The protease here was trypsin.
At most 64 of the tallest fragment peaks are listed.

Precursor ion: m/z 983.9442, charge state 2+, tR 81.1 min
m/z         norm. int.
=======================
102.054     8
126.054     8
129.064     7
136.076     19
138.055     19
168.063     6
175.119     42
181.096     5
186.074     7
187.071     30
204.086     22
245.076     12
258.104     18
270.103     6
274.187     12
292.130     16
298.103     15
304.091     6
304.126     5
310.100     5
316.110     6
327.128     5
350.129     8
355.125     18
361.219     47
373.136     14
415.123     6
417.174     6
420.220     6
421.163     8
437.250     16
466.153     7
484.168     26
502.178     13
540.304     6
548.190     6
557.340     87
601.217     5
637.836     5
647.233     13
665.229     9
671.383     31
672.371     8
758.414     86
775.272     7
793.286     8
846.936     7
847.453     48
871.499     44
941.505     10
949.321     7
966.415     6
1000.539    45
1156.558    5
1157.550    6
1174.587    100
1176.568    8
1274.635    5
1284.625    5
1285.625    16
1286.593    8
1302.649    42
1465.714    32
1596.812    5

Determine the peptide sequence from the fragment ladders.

With a charge of 2+, the precursor at m/z 983.9442 amounts to 1965.874 Da as a neutral molecule.

y-ion series, C-terminus onward, starting at 19.018 (water plus a proton):
y1 175.119: +156.101 = R
y2 274.187: +99.068 = V
y3 361.219: +87.032 = S
y5 557.340: +196.121 = perhaps P + V (order unknown)
y6 671.383: +114.043 = N
y7 758.414: +87.031 = S
y8 871.499: +113.085 = L/I
y9 1000.539: +129.040 = E
y? 1174.587: +174.048 = tentatively S + S
y? 1302.649: +128.062 = Q
y? 1465.714: +163.065 = Y
MH+ exceeds the last y ion by 501.17, corresponding to a gap, not read here

Start at 1.007 (a proton) and follow the b series from the N-terminus:
b2 245.076: +244.069 = perhaps D + E, or M(+15.99) + P (order unknown)
b3 316.110: +71.034 = A
b4 373.136: +57.026 = G
b5 502.178: +129.042 = E

These singly charged ions give only part of the sequence: {244.069}AGEYQ{174.048}ELSN{196.121}SVR. Leu and Ile weigh the same, so both are written L.

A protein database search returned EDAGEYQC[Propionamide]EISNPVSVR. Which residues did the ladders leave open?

244.069 = ED (calculated 244.070)
174.048 = C[Propionamide] (calculated 174.046)
196.121 = PV (calculated 196.121)
Peptide mass: 1965.874 Da (calculated).

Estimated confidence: 90%
Peak labels: a1 at 102.054 | internal AG at 129.064 | Y immonium at 136.076 | y1 at 175.119 | internal DA at 187.071 | b2 at 245.076 | y2 at 274.187 | internal YQ at 292.130 | b3-H2O at 298.103 | b3 at 316.110 | b4-H2O at 355.125 | y3 at 361.219 | b4 at 373.136 | b5-H2O at 484.168 | b5 at 502.178 | y5 at 557.340 | b6-H2O at 647.233 | y6 at 671.383 | y7 at 758.414 | y8 at 871.499 | y9 at 1000.539 | y10-NH3 at 1157.550 | y10 at 1174.587 | y11-H2O at 1284.625 | y11-NH3 at 1285.625 | y11 at 1302.649 | y12 at 1465.714